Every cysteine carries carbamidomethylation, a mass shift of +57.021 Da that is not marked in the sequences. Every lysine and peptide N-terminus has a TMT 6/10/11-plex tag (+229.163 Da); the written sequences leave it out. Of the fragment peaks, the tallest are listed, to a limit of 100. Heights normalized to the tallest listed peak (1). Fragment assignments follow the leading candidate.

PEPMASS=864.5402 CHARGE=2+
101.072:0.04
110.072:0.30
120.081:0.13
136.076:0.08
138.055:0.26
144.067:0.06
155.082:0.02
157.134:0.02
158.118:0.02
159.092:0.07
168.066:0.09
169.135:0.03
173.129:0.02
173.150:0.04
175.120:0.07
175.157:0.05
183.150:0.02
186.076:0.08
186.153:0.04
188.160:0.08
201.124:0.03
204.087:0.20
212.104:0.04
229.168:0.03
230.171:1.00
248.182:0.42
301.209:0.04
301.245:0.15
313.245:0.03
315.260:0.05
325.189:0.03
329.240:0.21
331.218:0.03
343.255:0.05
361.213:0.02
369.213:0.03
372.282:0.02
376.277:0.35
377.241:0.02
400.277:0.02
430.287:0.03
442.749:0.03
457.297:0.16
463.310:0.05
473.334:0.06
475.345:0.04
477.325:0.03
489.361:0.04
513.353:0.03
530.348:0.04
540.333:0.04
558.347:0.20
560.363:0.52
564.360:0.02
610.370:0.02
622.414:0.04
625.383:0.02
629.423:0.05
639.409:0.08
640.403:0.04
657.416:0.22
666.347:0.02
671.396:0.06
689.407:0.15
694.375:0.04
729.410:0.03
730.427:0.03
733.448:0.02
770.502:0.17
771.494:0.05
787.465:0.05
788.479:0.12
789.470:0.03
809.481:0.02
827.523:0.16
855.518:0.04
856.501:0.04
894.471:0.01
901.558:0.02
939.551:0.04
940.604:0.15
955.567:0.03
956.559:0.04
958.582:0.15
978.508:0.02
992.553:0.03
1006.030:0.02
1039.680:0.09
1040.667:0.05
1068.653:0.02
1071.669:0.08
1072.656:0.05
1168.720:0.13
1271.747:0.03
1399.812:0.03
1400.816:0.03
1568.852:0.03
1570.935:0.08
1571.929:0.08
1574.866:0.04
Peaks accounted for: y1 at 376.277; y2 at 463.310; y3 at 560.363; y4 at 689.407; y5 at 788.479; y6 at 901.558; y7 at 958.582; y8 at 1071.669; b1 at 329.240; b2 at 457.297; b3 at 558.347; b4 at 657.416; b5 at 770.502; b6 at 827.523; b7 at 940.604; b8 at 1039.680; b9 at 1168.720; y4-H2O at 671.396; b3-H2O at 540.333; b4-H2O at 639.409; a1 at 301.245; a3 at 530.348; a4 at 629.423; int(TV-CO) at 173.129; int(TV) at 201.124; imm(Q) at 101.072; cleaved tag at 230.171
Peptide: VQTVLGLVEPSK (confidence 99%)
PTMs: only the fixed ones
Monoisotopic mass: 1727.0599 Da
Intensity explained: 54%
Bond coverage: 11 of 11
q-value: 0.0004
Protein match: N-acetyltaurine hydrolase (PTER, Q96BW5)
Order not shown by the fragments: none

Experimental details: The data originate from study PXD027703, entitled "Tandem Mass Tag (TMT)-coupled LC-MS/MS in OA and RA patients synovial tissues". Sample: Homo sapiens. Sample details: run type: fraction series; material: synovial tissue; mixed groups: rheumatoid arthritis pools and osteoarthritis pools; extract: high pH reversed-phase peptide fraction. The proteins were cleaved with trypsin. Acquisition: HCD on Q Exactive.